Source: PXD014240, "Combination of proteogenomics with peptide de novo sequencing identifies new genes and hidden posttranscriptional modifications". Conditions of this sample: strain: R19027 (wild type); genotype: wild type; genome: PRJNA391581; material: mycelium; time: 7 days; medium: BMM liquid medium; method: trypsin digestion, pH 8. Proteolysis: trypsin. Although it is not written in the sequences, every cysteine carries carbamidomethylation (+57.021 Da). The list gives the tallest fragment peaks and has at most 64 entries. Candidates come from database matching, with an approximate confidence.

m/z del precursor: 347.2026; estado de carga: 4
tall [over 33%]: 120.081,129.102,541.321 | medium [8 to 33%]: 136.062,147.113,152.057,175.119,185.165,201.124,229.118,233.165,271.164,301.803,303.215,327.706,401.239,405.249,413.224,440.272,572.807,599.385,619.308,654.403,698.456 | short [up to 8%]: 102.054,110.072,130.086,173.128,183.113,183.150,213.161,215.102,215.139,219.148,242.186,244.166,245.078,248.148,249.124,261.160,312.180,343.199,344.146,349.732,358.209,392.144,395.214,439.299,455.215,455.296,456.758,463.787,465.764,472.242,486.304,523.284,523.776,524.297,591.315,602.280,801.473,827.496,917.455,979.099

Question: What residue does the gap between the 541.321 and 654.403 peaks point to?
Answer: Gap of 113.082 observed, consistent with residue mass 113.084 for leucine or isoleucine (L/I).

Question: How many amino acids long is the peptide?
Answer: Residues: 11.

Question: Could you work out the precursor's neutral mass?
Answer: The neutral mass is 1384.781 Da, from (m/z − 1.00728) × 4.

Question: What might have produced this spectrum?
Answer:
  IKVDEFITHRK (very high, 99%)

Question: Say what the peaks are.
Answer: 102.05 [immonium E] | 110.07 [immonium H] | 120.08 [immonium F] | 129.10 [y1-H2O] | 130.09 [y1-NH3] | 147.11 [y1] | 215.10 [VD internal] | 215.14 [IT internal] | 233.17 [FI-CO internal] | 242.19 [b2] | 245.08 [DE internal] | 261.16 [FI internal] | 271.16 [y4++] | 303.22 [y2] | 327.71 [y5++] | 343.20 [KVD internal] | 344.15 [VDE internal] | 392.14 [DEF internal] | 395.21 [THR internal] | 401.24 [y6++] | 440.27 [y3] | 456.76 [y7-H2O++] | 465.76 [y7++] | 472.24 [KVDE internal] | 524.30 [y4-NH3] | 541.32 [y4] | 572.81 [y9++] | 654.40 [y5] | 801.47 [y6]

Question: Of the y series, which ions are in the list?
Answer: y1, y2, y3, y4, y5, y6, y7 and y9.

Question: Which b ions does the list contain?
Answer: b2.